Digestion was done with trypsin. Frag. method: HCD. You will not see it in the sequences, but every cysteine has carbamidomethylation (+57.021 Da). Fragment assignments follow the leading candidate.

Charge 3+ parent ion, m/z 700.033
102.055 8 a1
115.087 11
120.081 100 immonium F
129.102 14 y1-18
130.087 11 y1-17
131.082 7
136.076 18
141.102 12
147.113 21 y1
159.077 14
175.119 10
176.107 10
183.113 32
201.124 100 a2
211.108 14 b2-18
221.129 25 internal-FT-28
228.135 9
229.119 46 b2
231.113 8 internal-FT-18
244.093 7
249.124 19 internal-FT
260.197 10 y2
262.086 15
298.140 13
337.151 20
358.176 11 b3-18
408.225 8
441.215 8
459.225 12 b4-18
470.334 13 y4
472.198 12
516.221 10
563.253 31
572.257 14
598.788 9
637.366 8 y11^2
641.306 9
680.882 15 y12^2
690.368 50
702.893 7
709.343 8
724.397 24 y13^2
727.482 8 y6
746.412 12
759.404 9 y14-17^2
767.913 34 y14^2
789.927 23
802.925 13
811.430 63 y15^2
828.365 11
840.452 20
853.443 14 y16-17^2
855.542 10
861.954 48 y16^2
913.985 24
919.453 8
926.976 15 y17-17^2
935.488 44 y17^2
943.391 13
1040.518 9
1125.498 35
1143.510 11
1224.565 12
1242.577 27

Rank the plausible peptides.
EVFTSSSSSSSRQ(+0.98)TRPILK
How sure: 99%

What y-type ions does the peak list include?
y1, y2, y4, y6, y11, y12, y13, y14, y15, y16 and y17.

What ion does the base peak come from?
m/z 120.081, ion immonium F, the immonium ion of phenylalanine.